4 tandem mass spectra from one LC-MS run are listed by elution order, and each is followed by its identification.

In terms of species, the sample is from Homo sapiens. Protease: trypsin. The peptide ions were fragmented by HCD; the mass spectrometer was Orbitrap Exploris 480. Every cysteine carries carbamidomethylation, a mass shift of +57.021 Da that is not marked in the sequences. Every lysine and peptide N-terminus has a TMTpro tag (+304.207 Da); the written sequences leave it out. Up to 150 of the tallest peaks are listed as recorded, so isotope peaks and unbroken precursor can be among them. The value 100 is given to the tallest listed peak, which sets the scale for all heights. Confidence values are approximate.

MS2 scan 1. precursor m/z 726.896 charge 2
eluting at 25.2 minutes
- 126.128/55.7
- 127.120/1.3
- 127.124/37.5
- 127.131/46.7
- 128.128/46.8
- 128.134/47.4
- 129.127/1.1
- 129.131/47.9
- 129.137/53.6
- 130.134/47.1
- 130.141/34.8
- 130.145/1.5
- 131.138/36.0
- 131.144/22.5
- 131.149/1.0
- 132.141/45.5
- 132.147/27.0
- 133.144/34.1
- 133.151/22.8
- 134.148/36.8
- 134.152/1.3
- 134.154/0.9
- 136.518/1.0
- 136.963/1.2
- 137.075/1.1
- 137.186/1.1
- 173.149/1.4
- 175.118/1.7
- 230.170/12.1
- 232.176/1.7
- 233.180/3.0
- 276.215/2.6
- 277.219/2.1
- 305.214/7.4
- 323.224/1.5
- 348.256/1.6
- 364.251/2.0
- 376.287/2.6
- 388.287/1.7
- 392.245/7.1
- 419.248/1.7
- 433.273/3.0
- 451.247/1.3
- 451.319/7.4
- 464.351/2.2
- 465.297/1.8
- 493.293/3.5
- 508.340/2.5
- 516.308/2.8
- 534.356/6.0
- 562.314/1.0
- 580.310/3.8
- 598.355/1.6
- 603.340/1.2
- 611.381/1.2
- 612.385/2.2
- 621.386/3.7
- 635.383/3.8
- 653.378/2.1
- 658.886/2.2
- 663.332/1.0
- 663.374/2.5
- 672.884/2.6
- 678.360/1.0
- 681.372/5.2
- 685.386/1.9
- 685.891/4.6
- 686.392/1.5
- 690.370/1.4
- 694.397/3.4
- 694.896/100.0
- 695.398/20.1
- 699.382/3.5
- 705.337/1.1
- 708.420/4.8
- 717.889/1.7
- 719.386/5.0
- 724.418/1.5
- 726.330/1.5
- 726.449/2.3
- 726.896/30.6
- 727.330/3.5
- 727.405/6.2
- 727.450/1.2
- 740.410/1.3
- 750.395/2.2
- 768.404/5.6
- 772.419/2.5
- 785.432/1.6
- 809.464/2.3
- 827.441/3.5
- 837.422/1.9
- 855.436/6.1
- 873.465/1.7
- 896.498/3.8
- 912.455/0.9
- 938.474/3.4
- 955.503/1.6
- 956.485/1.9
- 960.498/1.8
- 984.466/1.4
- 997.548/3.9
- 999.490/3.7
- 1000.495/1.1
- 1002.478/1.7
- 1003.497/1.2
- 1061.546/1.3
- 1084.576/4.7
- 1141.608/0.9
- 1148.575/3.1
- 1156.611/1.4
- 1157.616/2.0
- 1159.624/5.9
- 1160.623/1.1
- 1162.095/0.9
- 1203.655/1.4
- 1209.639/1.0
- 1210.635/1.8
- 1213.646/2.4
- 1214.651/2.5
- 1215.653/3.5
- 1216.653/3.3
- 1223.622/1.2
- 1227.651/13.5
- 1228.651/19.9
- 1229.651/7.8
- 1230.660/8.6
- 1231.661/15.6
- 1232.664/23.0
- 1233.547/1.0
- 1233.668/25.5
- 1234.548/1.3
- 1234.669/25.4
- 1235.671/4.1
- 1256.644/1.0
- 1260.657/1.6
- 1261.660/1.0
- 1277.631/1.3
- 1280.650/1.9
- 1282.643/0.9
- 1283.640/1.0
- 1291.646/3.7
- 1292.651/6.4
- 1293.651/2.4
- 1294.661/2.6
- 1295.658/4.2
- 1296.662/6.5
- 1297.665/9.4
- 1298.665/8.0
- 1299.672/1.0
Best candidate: STSTSSM(ox)K
Match probability: 0.90
Formula: C47[13C]14H107N11[15N]4O22S
Organism: Homo sapiens
Order not shown by the fragments: none
Peak identities: 126.128 reporter, 127.120 reporter, 127.124 reporter, 127.131 reporter, 128.128 reporter, 128.134 reporter, 129.127 reporter, 129.131 reporter, 129.137 reporter, 130.134 reporter, 130.141 reporter, 130.145 reporter, 131.138 reporter, 131.144 reporter, 131.149 reporter, 132.141 reporter, 132.147 reporter, 133.144 reporter, 133.151 reporter, 134.148 reporter, 134.152 reporter, 134.154 reporter, 305.214 intact tag, 364.251 a1, 392.245 b1, 451.319 y1, 465.297 a2, 493.293 b2, 534.356 y2-CH4SO, 562.314 b3-H2O, 598.355 y2, 621.386 y3-CH4SO, 653.378 a4, 681.372 b4, 685.386 y3, 686.392 y3 13C, 694.896 precursor-CH4SO^2, 695.398 precursor-CH4SO^2 13C, 708.420 y4-CH4SO, 717.889 precursor-H2O^2, 726.896 precursor^2, 740.410 a5, 750.395 b5-H2O, 768.404 b5, 772.419 y4, 809.464 y5-CH4SO, 827.441 a6, 837.422 b6-H2O, 855.436 b6, 873.465 y5, 896.498 y6-CH4SO, 938.474 b7-CH4SO, 960.498 y6, 984.466 b7-H2O, 997.548 y7-CH4SO, 1002.478 b7, 1061.546 y7

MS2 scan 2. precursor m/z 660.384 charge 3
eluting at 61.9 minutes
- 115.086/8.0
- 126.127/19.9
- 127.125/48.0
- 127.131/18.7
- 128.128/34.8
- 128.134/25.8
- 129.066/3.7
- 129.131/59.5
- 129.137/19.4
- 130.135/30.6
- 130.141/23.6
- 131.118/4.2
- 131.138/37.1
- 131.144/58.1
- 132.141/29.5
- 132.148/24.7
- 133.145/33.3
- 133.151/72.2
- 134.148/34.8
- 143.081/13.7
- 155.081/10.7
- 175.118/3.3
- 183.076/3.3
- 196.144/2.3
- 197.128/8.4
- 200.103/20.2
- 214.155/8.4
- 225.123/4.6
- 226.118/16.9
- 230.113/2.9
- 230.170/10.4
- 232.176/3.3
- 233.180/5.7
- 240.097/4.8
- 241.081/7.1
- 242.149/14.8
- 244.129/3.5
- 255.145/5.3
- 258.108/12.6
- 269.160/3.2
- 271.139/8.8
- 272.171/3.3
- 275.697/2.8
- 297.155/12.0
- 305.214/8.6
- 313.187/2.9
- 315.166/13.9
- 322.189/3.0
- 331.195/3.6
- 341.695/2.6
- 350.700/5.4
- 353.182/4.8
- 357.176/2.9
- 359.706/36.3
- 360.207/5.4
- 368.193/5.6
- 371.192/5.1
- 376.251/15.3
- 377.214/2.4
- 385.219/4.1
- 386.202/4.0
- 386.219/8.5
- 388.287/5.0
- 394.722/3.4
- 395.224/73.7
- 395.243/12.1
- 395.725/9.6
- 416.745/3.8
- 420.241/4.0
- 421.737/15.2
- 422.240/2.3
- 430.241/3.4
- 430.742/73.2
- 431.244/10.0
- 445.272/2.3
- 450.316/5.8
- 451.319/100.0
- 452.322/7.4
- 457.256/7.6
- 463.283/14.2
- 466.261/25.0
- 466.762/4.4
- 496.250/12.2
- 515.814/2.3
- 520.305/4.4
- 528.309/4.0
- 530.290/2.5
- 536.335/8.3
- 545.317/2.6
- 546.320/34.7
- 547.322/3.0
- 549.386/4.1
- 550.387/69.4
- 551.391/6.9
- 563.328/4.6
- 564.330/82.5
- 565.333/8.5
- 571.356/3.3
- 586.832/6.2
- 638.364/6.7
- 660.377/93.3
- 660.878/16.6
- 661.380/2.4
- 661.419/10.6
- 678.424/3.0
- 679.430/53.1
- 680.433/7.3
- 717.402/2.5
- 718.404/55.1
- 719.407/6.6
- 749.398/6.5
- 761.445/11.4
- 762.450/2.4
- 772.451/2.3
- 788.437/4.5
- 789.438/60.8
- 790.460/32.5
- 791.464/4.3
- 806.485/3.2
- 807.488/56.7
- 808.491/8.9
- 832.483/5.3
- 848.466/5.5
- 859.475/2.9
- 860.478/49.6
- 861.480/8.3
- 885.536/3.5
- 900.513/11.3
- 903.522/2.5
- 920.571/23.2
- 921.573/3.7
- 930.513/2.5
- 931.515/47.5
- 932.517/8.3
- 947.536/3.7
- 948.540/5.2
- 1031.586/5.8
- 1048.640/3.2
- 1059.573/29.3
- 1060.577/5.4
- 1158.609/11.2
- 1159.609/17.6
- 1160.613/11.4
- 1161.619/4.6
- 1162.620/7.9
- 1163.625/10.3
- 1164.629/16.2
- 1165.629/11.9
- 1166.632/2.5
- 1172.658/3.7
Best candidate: ASTPGAAAQIQEVK
Match probability: 0.99
Formula: C74[13C]14H149N19[15N]4O27
Organism: Homo sapiens
Order not shown by the fragments: P4-G5
Peak identities: 115.086 internal AA-CO, 126.127 reporter, 127.125 reporter, 127.131 reporter, 128.128 reporter, 128.134 reporter, 129.066 internal GA, 129.131 reporter, 129.137 reporter, 130.135 reporter, 130.141 reporter, 131.138 reporter, 131.144 reporter, 132.141 reporter, 132.148 reporter, 133.145 reporter, 133.151 reporter, 134.148 reporter, 143.081 internal AA, 155.081 internal PG, 200.103 internal AQ, 214.155 internal QI-CO, 226.118 internal PGA, 230.113 internal QE-CO, 240.097 internal QE-H2O, 242.149 internal QI, 258.108 internal QE, 271.139 internal AAQ, 275.697 y2^2, 297.155 internal PGAA, 305.214 intact tag, 313.187 internal AQI, 353.182 internal IQE-H2O, 357.176 internal QEV, 368.193 internal PGAAA, 371.192 internal IQE, 376.251 b1, 395.243 y4-H2O^2, 445.272 b2-H2O, 451.319 y1, 452.322 y1 13C, 463.283 b2, 496.250 internal PGAAAQ, 515.814 y6-H2O^2, 536.335 a3, 546.320 b3-H2O, 547.322 b3-H2O 13C, 550.387 y2, 551.391 y2 13C, 564.330 b3, 565.333 b3 13C, 661.419 y3-H2O, 679.430 y3, 680.433 y3 13C, 718.404 b5, 719.407 b5 13C, 761.445 a6, 762.450 a6 13C, 789.438 b6, 790.460 y4-NH3, 791.464 y4-NH3 13C, 807.488 y4, 808.491 y4 13C, 832.483 a7, 860.478 b7, 861.480 b7 13C, 903.522 a8, 920.571 y5, 921.573 y5 13C, 931.515 b8, 932.517 b8 13C, 1059.573 b9, 1060.577 b9 13C, 1172.658 b10

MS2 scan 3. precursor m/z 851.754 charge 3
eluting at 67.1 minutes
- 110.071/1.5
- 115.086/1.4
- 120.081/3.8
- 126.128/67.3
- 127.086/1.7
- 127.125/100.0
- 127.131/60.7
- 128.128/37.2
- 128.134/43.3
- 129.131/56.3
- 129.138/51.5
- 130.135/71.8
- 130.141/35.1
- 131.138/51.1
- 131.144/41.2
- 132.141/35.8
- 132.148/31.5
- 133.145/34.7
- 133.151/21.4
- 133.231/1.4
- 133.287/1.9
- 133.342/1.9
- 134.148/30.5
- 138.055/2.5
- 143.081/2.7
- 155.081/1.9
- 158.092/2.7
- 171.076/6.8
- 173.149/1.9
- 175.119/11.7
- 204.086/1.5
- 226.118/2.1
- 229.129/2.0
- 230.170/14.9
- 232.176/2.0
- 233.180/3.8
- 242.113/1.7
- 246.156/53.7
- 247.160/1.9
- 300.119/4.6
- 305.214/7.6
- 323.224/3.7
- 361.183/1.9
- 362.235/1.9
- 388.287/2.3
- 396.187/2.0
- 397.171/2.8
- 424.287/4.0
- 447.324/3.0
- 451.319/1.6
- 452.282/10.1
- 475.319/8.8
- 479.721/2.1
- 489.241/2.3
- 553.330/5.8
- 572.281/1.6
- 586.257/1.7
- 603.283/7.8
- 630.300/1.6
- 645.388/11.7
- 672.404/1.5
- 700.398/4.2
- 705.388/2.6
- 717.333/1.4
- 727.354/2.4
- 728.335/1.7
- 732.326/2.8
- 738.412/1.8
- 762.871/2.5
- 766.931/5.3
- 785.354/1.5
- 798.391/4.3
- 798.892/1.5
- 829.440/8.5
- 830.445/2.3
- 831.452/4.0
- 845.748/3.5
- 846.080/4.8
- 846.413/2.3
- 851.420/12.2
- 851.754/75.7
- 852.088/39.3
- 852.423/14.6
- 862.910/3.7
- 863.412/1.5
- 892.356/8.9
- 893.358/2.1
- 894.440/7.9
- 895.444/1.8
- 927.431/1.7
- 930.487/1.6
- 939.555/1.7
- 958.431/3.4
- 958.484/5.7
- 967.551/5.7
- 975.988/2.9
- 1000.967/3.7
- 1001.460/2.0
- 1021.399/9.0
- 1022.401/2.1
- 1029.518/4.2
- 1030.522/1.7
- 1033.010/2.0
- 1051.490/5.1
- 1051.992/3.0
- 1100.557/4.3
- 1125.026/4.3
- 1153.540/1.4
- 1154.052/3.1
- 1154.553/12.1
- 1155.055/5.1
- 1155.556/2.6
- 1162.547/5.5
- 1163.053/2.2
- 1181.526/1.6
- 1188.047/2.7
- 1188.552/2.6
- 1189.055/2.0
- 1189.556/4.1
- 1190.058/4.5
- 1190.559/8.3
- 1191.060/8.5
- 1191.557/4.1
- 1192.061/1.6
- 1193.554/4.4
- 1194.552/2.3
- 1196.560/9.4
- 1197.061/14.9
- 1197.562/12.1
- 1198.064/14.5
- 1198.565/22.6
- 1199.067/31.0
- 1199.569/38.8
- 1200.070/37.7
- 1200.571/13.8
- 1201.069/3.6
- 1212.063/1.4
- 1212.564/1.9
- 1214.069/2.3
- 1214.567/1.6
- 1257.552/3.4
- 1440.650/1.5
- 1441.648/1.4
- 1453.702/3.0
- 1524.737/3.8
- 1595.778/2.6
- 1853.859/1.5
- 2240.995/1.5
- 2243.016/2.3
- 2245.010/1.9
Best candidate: FTFEEAAKECENQDAR
Match probability: 0.99
Formula: C97[13C]14H171N25[15N]4O37S
Organism: Homo sapiens
Order not shown by the fragments: none
Peak identities: 115.086 internal AA-CO, 120.081 imm F, 126.128 reporter, 127.125 reporter, 127.131 reporter, 128.128 reporter, 128.134 reporter, 129.131 reporter, 129.138 reporter, 130.135 reporter, 130.141 reporter, 131.138 reporter, 131.144 reporter, 132.141 reporter, 132.148 reporter, 133.145 reporter, 133.151 reporter, 134.148 reporter, 143.081 internal AA, 158.092 y1-NH3, 175.119 y1, 229.129 y2-NH3, 246.156 y2, 247.160 y2 13C, 305.214 intact tag, 361.183 y3, 424.287 a1, 452.282 b1, 489.241 y4, 553.330 b2, 586.257 y5-NH3, 603.283 y5, 672.404 a3, 700.398 b3, 727.354 y9^2, 732.326 y6, 762.871 y10^2, 766.931 b8^2, 798.391 y11^2, 798.892 y11^2 13C, 829.440 b4, 830.445 b4 13C, 831.452 b9^2, 845.748 precursor-H2O^3, 846.080 precursor-H2O^3 13C, 846.413 precursor-H2O^3 13C2, 851.420 internal KECE, 851.754 precursor^3, 852.088 precursor^3 13C, 852.423 precursor^3 13C2, 862.910 y12^2, 863.412 y12^2 13C, 892.356 y7, 893.358 y7 13C, 927.431 y13^2, 930.487 a5, 958.484 b5, 975.988 b11^2, 1000.967 y14^2, 1001.460 y14^2 13C, 1021.399 y8, 1022.401 y8 13C, 1029.518 b6, 1030.522 b6 13C, 1033.010 b12^2, 1051.490 y15^2, 1051.992 y15^2 13C, 1100.557 b7, 1154.553 b14^2, 1155.055 b14^2 13C, 1155.556 b14^2 13C2, 1453.702 y9, 1524.737 y10, 1595.778 y11, 1853.859 y13

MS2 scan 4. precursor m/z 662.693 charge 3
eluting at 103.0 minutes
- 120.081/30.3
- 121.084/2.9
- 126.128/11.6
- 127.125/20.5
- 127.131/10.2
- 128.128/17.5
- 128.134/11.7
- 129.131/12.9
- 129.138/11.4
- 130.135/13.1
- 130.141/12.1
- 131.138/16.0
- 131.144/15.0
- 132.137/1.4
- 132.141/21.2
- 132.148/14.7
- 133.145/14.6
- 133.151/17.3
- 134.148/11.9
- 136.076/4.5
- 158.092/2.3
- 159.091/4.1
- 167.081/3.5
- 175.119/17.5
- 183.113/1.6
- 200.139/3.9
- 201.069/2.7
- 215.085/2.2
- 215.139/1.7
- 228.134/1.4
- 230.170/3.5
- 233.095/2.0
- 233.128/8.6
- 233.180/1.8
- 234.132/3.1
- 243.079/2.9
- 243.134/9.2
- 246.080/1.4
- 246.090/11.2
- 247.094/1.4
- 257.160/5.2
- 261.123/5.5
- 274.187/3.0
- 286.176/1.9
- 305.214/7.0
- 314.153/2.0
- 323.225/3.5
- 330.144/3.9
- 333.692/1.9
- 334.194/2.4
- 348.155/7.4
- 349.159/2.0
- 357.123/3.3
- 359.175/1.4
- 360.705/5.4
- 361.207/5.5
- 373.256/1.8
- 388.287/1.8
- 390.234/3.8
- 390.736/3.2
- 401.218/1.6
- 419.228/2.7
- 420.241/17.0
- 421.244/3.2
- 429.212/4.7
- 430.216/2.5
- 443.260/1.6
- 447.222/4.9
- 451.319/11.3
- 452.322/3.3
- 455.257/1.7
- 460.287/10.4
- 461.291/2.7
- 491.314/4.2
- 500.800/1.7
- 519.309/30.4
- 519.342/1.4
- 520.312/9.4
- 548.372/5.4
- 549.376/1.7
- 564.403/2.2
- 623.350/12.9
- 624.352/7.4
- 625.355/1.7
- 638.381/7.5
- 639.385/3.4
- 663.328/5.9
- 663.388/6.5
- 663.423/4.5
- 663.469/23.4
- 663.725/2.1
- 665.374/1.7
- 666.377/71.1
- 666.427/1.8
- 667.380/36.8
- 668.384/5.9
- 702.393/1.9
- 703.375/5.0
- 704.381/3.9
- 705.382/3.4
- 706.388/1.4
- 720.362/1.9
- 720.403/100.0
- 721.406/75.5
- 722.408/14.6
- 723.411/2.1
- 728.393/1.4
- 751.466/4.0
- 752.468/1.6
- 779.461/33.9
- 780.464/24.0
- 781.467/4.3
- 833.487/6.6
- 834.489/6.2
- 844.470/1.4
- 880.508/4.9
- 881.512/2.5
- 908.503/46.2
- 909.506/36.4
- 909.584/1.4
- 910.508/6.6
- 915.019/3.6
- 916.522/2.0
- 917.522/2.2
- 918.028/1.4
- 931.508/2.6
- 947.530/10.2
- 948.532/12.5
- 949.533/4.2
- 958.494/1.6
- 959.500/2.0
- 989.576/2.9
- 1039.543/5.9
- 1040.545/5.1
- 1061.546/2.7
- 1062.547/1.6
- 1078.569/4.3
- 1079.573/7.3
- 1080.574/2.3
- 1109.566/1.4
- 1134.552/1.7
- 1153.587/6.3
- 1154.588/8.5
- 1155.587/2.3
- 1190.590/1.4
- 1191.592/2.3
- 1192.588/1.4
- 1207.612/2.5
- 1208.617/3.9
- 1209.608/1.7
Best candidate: DVFLEMNIPYSVVR
Match probability: 0.99
Formula: C85[13C]7H145N19[15N]2O25S
Organism: Homo sapiens
Order not shown by the fragments: none
Peak identities: 120.081 imm F, 121.084 imm F 13C, 126.128 reporter, 127.125 reporter, 127.131 reporter, 128.128 reporter, 128.134 reporter, 129.131 reporter, 129.138 reporter, 130.135 reporter, 130.141 reporter, 131.138 reporter, 131.144 reporter, 132.137 reporter, 132.141 reporter, 132.148 reporter, 133.145 reporter, 133.151 reporter, 134.148 reporter, 136.076 imm Y, 158.092 y1-NH3, 175.119 y1, 200.139 internal NI-CO, 215.139 internal LE-CO, 228.134 internal NI, 233.128 internal PY-CO, 234.132 internal PY-CO 13C, 243.134 internal LE, 246.090 internal MN, 247.094 internal MN 13C, 257.160 y2-NH3, 261.123 internal PY, 274.187 y2, 286.176 internal SVV, 305.214 intact tag, 330.144 internal PYS-H2O, 348.155 internal PYS, 349.159 internal PYS 13C, 359.175 internal MNI, 360.705 y6^2, 373.256 y3, 420.241 b1, 421.244 b1 13C, 443.260 y4-NH3, 447.222 internal PYSV, 460.287 y4, 461.291 y4 13C, 491.314 a2, 519.309 b2, 520.312 b2 13C, 623.350 y5, 624.352 y5 13C, 625.355 y5 13C2, 638.381 a3, 639.385 a3 13C, 666.377 b3, 667.380 b3 13C, 668.384 b3 13C2, 702.393 y6-H2O, 703.375 y6-NH3, 704.381 y6-NH3 13C, 705.382 y6-NH3 13C2, 706.388 y6-NH3 13C3, 720.403 y6, 721.406 y6 13C, 722.408 y6 13C2, 723.411 y6 13C3, 751.466 a4, 752.468 a4 13C, 779.461 b4, 780.464 b4 13C, 781.467 b4 13C2, 833.487 y7, 834.489 y7 13C, 880.508 a5, 881.512 a5 13C, 908.503 b5, 909.506 b5 13C, 910.508 b5 13C2, 947.530 y8, 1039.543 b6, 1040.545 b6 13C, 1061.546 y9-NH3, 1062.547 y9-NH3 13C, 1078.569 y9, 1153.587 b7, 1154.588 b7 13C, 1155.587 b7 13C2, 1190.590 y10-NH3, 1207.612 y10